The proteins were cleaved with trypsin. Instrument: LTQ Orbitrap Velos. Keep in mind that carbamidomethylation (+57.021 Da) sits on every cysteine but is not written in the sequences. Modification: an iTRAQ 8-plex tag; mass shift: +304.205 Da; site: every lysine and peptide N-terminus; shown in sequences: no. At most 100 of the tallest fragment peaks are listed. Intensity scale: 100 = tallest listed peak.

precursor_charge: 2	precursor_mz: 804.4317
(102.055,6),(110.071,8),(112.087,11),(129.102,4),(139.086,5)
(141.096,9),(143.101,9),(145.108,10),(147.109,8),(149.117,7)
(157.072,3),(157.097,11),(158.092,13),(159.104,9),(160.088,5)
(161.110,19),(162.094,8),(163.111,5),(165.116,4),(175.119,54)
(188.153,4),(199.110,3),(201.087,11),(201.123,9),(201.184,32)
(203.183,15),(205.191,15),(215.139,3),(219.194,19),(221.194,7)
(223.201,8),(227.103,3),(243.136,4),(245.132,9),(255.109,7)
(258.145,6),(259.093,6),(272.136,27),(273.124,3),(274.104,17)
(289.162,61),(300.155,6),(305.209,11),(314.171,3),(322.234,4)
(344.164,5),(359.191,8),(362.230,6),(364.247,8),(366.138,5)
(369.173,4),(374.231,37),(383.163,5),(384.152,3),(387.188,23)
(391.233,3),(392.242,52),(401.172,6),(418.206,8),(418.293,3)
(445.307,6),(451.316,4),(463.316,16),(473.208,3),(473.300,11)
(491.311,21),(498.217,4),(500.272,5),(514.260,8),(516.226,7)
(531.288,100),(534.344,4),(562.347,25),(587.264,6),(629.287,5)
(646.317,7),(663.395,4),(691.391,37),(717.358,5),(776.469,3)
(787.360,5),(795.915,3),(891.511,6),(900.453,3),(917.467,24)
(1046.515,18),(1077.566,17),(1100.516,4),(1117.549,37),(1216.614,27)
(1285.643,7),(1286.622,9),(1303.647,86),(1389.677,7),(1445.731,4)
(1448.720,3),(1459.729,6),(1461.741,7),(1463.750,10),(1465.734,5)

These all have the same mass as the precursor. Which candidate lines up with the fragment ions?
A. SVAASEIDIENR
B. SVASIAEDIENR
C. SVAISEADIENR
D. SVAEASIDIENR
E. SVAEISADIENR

(E)

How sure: 99%
Peak identities: y1 +R 175.119, y2 +N 289.162, y3 +E 418.206, y4 +I 531.288, y5 +D 646.317, y6 +A 717.358, y8 +IS 917.467, y9 +E 1046.515, y10 +A 1117.549, y11 +V 1216.614, b1 +S 392.242, b2 +V 491.311, b3 +A 562.347, b4 +E 691.391, b6 +IS 891.511, b8 +AD 1077.566, y1-NH3 158.092, y2-NH3 272.136, y3-NH3 401.172, y4-NH3 514.260, y5-NH3 629.287, y7-NH3 787.360, y8-NH3 900.453, y10-NH3 1100.516, b2-H2O 473.300, a1 364.247, a2 463.316, a4 663.395, parent-NH3²⁺ 795.915, internal AE 201.087, internal IS 201.123, internal EI-CO 215.139, internal EI 243.136, internal SAD 274.104, internal VAE 300.155, internal AEI 314.171, internal ISAD 387.188, imm. E 102.055, imm. R-NH3 112.087